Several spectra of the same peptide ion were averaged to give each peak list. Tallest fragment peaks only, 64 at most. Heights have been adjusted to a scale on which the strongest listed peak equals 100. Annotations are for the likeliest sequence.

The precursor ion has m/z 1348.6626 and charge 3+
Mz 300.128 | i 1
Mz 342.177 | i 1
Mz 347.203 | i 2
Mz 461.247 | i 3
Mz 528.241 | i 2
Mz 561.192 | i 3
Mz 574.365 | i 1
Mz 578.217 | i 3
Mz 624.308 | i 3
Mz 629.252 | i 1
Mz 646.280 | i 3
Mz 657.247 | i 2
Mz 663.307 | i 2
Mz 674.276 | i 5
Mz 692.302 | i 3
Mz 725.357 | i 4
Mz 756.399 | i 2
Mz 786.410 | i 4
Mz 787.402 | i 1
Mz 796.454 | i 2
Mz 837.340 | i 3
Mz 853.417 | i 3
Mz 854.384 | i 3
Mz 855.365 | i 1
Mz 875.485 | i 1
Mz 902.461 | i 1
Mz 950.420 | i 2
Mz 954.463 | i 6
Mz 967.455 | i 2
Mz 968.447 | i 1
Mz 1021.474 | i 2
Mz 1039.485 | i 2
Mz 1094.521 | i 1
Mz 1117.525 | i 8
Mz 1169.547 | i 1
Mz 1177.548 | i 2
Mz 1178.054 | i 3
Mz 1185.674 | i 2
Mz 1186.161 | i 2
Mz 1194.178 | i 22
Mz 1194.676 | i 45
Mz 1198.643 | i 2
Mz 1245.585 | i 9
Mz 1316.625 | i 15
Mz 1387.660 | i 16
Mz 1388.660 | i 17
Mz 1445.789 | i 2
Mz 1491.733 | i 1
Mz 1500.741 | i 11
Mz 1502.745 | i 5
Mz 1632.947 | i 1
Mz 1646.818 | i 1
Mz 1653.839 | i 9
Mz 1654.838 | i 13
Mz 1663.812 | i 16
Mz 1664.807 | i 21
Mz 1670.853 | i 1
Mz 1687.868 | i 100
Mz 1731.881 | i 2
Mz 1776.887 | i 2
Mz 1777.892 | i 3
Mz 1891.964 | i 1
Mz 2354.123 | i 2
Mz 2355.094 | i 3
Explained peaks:
y3 +ATR 347.203
y4 +N 461.247
y5 +Y 624.308
y6 +T 725.357
y7 +Q 853.417
y8 +T 954.463
y9 +Y 1117.525
y10 +Q 1245.585
y11 +A 1316.625
y12 +A 1387.660
y13 +L 1500.741
y14 +Y 1663.812
y15 +I 1776.887
y20 2354.123
y20^2 1177.548
int ANN 300.128
int NNI 342.177
y20^2 13C 1178.054
y12 13C 1388.660
y14 13C 1664.807
y15 13C 1777.892
y20 13C 2355.094
Suggested sequence: GLIGTGDRAETYTGGLKYDANNIYLAAQYTQTYNATR
Certainty: high, 90%
Chemical formula: C177H271N49O60
Intensity explained: 36%
Bond coverage: 14 of 36

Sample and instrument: Taxonomy: Escherichia coli. Fragment ions were generated by HCD.